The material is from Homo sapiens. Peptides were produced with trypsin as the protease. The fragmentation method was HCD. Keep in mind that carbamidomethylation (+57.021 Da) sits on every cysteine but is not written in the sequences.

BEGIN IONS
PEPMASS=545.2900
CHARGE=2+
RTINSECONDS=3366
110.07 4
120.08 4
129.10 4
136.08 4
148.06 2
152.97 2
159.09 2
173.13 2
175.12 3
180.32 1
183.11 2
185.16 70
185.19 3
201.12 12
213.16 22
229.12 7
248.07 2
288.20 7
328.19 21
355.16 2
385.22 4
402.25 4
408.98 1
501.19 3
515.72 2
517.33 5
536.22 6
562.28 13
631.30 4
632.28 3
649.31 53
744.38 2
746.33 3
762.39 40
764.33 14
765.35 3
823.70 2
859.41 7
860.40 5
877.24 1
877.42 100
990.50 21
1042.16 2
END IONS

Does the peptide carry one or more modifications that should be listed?
Modifications to report: none.

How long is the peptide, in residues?
The peptide has 9 residues.

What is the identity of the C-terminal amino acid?
L/I, leucine or isoleucine.

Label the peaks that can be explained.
{"y2": 288.20, "y3": 402.25, "y4": 562.28, "y5": 649.31, "y6": 762.39, "y7": 877.42, "y8": 990.50, "b2": 213.16, "b3": 328.19, "y3-NH3": 385.22, "y5-H2O": 631.30, "y5-NH3": 632.28, "y6-H2O": 744.38, "y7-H2O": 859.41, "a2": 185.16, "internal LS-CO": 173.13, "internal LS-H2O": 183.11, "internal LS": 201.12, "internal LD": 229.12, "internal SC": 248.07}

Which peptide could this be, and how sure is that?
VLDLSCNRL
Chance of being right: 99%

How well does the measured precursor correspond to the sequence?
The theoretical value, m/z 545.2897, yields a relative error of +0.6 ppm.